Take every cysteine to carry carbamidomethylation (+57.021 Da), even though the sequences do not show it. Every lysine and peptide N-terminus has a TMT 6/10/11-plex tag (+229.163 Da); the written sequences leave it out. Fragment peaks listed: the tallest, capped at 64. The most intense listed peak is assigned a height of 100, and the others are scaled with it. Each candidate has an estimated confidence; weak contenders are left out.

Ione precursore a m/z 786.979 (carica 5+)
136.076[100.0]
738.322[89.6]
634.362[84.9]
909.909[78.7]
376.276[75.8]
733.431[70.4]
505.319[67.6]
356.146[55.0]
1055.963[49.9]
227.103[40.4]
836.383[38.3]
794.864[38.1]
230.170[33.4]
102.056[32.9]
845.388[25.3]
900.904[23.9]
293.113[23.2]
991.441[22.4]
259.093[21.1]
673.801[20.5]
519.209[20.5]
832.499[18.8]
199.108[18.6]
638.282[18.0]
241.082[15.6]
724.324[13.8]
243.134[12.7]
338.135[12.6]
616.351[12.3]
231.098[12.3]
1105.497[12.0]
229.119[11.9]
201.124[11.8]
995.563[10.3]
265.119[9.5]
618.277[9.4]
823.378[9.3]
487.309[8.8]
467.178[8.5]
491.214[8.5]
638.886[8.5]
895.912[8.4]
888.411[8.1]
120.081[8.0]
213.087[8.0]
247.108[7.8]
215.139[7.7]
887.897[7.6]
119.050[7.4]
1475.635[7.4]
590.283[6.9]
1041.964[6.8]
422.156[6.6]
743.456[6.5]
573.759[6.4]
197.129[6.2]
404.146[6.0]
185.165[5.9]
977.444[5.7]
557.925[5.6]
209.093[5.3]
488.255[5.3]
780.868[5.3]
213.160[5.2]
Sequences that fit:
1) EEERDEEEAEITEYEVLEEPEEYVVEEK (confident)
Molecular formula: C164[13C]8H262N34[15N]2O68
Theoretical neutral mass: 3929.8359 Da
Organism: Mus musculus
Neutral mass: 3929.859 Da
Matched peaks:
102.056 → Imm-E
136.076 → Imm-Y
185.165 → int(VL-28)
197.129 → int(IT-18)
199.108 → int(EP-28)
201.124 → int(EV-28)
209.093 → int(EP-18)
213.087 → int(TE-18)
213.160 → int(VL)
215.139 → int(IT)
227.103 → int(EP)
229.119 → int(EV)
230.170 → whole tag
231.098 → int(TE)
241.082 → int(EE-18)
243.134 → int(EI)
259.093 → int(EE)
265.119 → int(EY-28)
293.113 → int(EY)
338.135 → int(EEP-18)
356.146 → int(EEP)
376.276 → y1
404.146 → int(EYE-18)
422.156 → int(EYE)
487.309 → y2-18
488.255 → b2
505.319 → y2
519.209 → int(PEEY)
573.759 → b7^2+
616.351 → y3-18
618.277 → int(PEEYV)
634.362 → y3
638.282 → b8^2+
673.801 → b9^2+
733.431 → y4
738.322 → b10^2+
794.864 → b11^2+
832.499 → y5
836.383 → b12-18^2+
845.388 → b12^2+
900.904 → b13-18^2+
909.909 → b13^2+
991.441 → b14^2+
995.563 → y6
1055.963 → b15^2+
1105.497 → b16^2+
1475.635 → b10

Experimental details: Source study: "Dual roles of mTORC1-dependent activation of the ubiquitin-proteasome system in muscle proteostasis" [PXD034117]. Derived from Mus musculus. Enzyme: trypsin. These spectra were measured on Q Exactive HF.